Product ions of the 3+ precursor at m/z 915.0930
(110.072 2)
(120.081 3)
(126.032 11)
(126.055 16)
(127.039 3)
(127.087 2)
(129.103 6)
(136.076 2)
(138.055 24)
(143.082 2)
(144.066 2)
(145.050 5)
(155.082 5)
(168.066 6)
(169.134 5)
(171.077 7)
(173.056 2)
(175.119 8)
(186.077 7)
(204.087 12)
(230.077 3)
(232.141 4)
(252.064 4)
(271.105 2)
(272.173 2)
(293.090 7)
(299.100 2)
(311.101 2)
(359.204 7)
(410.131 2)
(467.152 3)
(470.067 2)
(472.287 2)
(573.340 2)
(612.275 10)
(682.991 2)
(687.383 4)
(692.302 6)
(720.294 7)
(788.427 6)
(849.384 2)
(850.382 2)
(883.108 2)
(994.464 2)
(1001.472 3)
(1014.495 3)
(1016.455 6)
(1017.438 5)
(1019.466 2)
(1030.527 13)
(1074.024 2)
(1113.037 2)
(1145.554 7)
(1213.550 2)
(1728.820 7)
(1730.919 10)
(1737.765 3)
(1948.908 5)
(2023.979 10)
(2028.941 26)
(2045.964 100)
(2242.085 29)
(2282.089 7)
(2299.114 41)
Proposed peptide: GDGSQGPVPPLSNNQQDNQTNTISPR with a sodium ion in place of a proton (+21.982 Da) (unlocalised)
Conf.: high, 90%
Other possibilities: -
Protein: Nucleoporin SEH1 (A0A913XXX0)
Residues: 323-348
Organism: Exaiptasia diaphana
Measured neutral mass: 2742.257 Da
Peak labels: y1+ (175.119), y2+ (272.173), y3+ (359.204), y4+ (472.287), y5+ (573.340), y6+ (687.383), y7+ (788.427), y9+ (1030.527), y17+ (1948.908), y18+ (2045.964), y20+ (2242.085), y21+ (2299.114), b2+ (173.056), b3+ (230.077), y18-NH3+ (2028.941), y20-NH3++ (1113.037), y21-NH3+ (2282.089), b4-H2O+ (299.100), internal-GP-CO (127.087), internal-GP (155.082)

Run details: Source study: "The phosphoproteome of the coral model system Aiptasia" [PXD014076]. Source species: Exaiptasia diaphana. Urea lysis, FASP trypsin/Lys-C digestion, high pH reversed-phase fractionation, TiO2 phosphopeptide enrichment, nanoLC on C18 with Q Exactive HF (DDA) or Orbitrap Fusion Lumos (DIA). Experimental condition: material: whole anemones; extract: TiO2 phosphopeptide enrichment after high pH fractionation. Digested with trypsin. The software merged each recognised isotope cluster into one peak at charge 1.